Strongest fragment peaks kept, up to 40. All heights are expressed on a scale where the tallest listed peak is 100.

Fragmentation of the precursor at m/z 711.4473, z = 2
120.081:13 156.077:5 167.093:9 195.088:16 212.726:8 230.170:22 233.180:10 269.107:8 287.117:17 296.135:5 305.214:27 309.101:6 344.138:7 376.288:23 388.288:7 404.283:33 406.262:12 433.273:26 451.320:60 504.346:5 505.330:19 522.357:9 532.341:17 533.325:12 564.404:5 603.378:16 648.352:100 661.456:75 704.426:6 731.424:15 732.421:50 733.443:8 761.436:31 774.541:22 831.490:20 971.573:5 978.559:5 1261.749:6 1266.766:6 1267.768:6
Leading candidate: [+304.2071]-VEDLPLK[+304.2071]
Certainty: 99%
Not ruled out: none found
Modified residues: a TMTpro tag on the N-terminus and a TMTpro tag on K7
Formula: C53[13C]14H114N10[15N]4O18
Bonds covered: 6 of 6
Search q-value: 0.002
Neutral mass: 1420.880 Da
Explained peaks:
120.081 13 ?
156.077 5 ?
167.093 9 ?
195.088 16 ?
212.726 8 ?
230.170 22 ?
233.180 10 ?
269.107 8 ?
287.117 17 ?
296.135 5 ?
305.214 27 tag ion
309.101 6 ?
344.138 7 ?
376.288 23 a1
388.288 7 ?
404.283 33 b1
406.262 12 ?
433.273 26 ?
451.320 60 y1
504.346 5 ?
505.330 19 a2
522.357 9 ?
532.341 17 ?
533.325 12 b2
564.404 5 y2
603.378 16 ?
648.352 100 b3
661.456 75 y3
704.426 6 ?
731.424 15 ?
732.421 50 ?
733.443 8 a4
761.436 31 b4
774.541 22 y4
831.490 20 ?
971.573 5 b6
978.559 5 ?
1261.749 6 ?
1266.766 6 ?
1267.768 6 ?

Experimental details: Sample organism: Rattus norvegicus. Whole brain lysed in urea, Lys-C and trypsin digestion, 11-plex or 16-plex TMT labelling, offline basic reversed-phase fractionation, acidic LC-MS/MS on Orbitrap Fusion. Peptides were generated by digestion with trypsin. Instrument: Orbitrap Fusion (fragmentation by HCD).